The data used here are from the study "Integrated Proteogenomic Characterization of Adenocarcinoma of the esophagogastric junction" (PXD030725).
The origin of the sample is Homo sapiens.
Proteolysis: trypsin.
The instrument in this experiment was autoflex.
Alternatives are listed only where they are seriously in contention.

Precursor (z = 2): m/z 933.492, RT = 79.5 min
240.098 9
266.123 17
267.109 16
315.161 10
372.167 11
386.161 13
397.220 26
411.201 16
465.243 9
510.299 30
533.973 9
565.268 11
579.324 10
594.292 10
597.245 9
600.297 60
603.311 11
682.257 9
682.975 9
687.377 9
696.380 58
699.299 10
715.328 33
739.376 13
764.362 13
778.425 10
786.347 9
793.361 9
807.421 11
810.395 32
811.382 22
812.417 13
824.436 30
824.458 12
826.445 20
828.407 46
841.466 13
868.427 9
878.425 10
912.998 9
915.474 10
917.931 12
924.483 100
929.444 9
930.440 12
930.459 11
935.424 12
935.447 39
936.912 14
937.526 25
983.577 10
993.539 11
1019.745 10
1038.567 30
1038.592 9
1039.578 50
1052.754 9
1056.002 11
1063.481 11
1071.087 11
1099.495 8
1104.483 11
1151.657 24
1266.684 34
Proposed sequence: EKDNIDITLQWLIQH
Confidence: 0.99
PTMs: none
Intensity explained: 52%
Backbone bonds with an ion: 8 of 14
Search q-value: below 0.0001
Measured neutral mass: 1864.969 Da
Specificity: one end was not made by the enzyme
Residues the ladder does not order: E1-I5, I13-H15
Peaks accounted for: y3 397.220, y4 510.299, y5 696.380, y6 824.436, y7 937.526, y8 1038.567, y9 1151.657, y10 1266.684, b5 600.297, b6 715.328, b7 828.407, b8 929.444, y2-H2O 266.123, y2-NH3 267.109, y6-NH3 807.421, b7-H2O 810.395, b7-NH3 811.382, precursor-H2O^2 924.483